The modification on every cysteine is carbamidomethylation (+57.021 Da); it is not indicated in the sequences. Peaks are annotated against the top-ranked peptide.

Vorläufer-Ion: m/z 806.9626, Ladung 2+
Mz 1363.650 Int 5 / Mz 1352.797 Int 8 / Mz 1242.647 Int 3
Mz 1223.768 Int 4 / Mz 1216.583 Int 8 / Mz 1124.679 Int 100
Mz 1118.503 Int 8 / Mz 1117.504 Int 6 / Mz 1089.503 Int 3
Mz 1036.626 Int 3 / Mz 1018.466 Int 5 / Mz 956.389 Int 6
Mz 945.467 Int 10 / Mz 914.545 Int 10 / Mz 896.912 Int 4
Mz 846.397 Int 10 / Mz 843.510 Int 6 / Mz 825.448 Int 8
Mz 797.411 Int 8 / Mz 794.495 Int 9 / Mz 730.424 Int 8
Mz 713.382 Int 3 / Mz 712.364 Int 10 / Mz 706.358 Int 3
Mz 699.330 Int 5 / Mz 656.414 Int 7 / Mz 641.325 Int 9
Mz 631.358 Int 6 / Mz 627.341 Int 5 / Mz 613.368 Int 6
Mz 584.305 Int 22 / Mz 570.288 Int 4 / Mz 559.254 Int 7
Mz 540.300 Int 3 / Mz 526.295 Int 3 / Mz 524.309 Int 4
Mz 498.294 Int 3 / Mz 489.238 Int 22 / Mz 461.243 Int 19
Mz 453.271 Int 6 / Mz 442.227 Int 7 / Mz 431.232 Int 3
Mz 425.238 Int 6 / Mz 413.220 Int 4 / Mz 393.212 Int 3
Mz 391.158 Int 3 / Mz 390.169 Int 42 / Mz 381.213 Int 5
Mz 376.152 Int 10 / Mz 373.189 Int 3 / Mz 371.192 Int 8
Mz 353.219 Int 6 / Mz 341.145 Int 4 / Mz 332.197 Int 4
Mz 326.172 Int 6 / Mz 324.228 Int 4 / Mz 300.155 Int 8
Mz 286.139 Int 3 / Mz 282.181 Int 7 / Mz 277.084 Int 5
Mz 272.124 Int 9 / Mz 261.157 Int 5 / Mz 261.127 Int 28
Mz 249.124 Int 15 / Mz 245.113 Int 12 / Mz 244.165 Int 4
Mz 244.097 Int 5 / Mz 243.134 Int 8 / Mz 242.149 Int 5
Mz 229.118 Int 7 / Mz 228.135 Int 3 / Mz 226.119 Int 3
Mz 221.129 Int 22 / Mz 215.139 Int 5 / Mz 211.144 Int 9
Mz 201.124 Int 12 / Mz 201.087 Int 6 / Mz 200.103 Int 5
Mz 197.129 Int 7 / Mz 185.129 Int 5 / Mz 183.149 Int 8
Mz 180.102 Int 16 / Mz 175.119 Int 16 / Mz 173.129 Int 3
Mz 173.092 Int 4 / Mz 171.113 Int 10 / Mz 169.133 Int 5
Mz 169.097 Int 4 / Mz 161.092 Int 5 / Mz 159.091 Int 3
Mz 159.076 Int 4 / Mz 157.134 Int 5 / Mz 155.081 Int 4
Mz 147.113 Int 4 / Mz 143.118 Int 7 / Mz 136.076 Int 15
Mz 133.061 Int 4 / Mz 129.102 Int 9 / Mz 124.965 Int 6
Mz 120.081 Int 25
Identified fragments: {"y(1) +R": 175.12, "y(4) +GAQ": 431.23, "y(6) +SL": 631.36, "y(7) +V": 730.42, "y(8) +I": 843.51, "y(9) +A": 914.55, "y(11) +PI": 1124.68, "y(12) +V": 1223.77, "y(13) +E": 1352.80, "b(2) +LM[+15.9949]": 261.13, "b(3) +E": 390.17, "b(4) +V": 489.24, "b(2)-CH4SO": 197.13, "b(3)-CH4SO": 326.17, "b(4)-CH4SO": 425.24, "a(4)": 461.24, "LGA internal": 242.15, "PIA internal": 282.18, "M[+15.9949]EV internal": 376.15}
Rank 1: LM[+15.9949]EVPIAIVSLGAQR [99%]
Formula: C71H125N19O21S | Theoretical neutral mass: 1611.9018 Da | Intensity explained: 36% | Cleavages seen: 9 of 14 | Measured neutral mass: 1611.911 Da | Termini: one end was not made by the enzyme

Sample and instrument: The proteins had been digested by trypsin. Spectra from Q Exactive, fragmentation method HCD.